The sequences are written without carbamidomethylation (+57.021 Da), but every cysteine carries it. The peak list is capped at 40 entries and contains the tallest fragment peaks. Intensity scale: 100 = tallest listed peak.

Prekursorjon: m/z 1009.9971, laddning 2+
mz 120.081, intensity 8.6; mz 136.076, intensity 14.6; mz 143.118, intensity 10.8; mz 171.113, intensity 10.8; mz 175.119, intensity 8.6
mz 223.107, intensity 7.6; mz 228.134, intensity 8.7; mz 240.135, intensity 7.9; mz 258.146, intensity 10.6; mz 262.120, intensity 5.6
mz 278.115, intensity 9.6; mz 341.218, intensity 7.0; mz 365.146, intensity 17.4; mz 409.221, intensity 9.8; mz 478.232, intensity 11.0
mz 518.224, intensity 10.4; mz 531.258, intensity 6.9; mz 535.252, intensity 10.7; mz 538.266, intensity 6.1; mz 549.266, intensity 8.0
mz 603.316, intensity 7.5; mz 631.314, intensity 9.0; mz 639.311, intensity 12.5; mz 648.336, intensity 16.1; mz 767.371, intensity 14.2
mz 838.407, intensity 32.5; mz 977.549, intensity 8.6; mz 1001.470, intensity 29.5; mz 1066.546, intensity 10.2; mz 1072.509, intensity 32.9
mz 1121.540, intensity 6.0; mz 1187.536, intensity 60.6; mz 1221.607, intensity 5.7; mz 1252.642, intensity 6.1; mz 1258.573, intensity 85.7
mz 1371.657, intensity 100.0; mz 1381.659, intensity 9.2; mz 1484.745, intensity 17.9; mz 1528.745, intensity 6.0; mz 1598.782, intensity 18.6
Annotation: y1 +R 175.119, y3 +FS 409.221, y4 +E 538.266, y5 +T 639.311, y6 +Q 767.371, y7 +A 838.407, y8 +Y 1001.470, y9 +A 1072.509, y10 +D 1187.536, y11 +A 1258.573, y12 +L 1371.657, y13 +I 1484.745, y14 +N 1598.782, b2 +AV 171.113, b3 +S 258.146, b5 +YN 535.252, b6 +I 648.336, b3-H2O 240.135, b5-NH3 518.224, b6-NH3 631.314, a2 143.118, internal NI 228.134, internal YN 278.115, internal NIL 341.218, internal SYN 365.146, internal SYNI 478.232, immonium F 120.081, immonium Y 136.076
Best candidate: AVSYNILADAYAQTEFSR
Estimated confidence: near certain
Also possible: nothing close
Chemical formula: C90H135N23O30
Calculated monoisotopic mass: 2017.9745 Da
Error: +2.5 ppm
Matched intensity: 87%
Bond coverage: 15 of 17
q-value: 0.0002
Protein: 2',5'-phosphodiesterase 12 (PDE12, A0A8V1A6Z8)
Position in protein: 270-287
Protein's organism: Gallus gallus
Order taken from the database: A1-V2, F16-S17

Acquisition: Cleaved with trypsin. Run on Q Exactive, fragmented with HCD.